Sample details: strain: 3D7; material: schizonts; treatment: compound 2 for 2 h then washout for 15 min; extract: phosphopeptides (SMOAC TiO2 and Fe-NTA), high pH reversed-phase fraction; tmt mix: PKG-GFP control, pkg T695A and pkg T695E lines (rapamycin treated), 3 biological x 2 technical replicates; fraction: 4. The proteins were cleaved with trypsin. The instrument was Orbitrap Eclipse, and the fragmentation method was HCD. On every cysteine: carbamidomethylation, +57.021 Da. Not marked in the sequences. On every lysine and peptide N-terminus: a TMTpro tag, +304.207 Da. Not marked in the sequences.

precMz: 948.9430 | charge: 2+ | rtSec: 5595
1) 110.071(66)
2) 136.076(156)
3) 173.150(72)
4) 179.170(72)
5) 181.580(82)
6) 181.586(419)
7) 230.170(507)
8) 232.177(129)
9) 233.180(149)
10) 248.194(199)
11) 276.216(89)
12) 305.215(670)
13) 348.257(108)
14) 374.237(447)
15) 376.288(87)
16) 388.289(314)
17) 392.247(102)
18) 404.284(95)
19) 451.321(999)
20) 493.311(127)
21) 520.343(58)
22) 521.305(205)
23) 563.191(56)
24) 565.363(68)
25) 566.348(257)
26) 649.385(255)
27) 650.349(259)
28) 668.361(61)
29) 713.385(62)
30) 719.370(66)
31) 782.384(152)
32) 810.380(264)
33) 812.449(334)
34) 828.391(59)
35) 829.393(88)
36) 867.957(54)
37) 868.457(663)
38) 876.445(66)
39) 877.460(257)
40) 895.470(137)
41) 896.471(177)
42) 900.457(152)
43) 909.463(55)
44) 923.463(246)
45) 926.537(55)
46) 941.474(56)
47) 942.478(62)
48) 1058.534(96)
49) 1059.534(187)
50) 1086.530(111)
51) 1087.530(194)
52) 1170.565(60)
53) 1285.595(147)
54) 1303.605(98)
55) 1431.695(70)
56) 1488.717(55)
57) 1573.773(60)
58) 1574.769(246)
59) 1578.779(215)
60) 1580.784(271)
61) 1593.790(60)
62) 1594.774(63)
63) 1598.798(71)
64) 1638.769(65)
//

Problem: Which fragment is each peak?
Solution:
* 136.076 = imm Y
* 305.215 = cleaved tag
* 451.321 = y1
* 521.305 = b2-H3PO4
* 566.348 = y2
* 649.385 = y3-CH4SO
* 650.349 = b3-H3PO4
* 713.385 = y3
* 810.380 = b4-H3PO4
* 812.449 = y4-CH4SO
* 876.445 = y4
* 923.463 = b5-H3PO4
* 1086.530 = b6-H3PO4

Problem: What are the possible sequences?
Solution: S[Phospho]FECIYM[Oxidation]DK
Est. probability: 99%

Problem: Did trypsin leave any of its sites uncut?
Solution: No missed cleavages.

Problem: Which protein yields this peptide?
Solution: Serine esterase, putative (PF3D7_1116100, C6S3F2), residues 1309 to 1317.